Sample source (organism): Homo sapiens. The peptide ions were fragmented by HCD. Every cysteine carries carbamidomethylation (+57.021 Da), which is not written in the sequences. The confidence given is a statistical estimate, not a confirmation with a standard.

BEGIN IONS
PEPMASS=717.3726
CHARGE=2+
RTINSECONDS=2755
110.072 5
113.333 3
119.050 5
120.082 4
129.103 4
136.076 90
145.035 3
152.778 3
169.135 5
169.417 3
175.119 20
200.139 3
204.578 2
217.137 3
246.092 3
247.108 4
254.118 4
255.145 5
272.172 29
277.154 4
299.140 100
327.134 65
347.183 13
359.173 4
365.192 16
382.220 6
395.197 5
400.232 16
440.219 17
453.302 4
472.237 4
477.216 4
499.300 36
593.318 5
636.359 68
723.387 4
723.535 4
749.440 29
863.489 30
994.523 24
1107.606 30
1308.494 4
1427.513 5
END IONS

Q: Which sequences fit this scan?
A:
1) YYLMNIHVQPR - 99%

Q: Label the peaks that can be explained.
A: 175.119 y1, 272.172 y2, 400.232 y3, 499.300 y4, 636.359 y5, 749.440 y6, 863.489 y7, 994.523 y8, 1107.606 y9, 327.134 b2, 440.219 b3, 255.145 y2-NH3, 382.220 y3-H2O, 299.140 a2, 246.092 internal-MN, 277.154 internal-YL, 359.173 internal-LMN, 365.192 internal-NIH, 110.072 H immonium, 136.076 Y immonium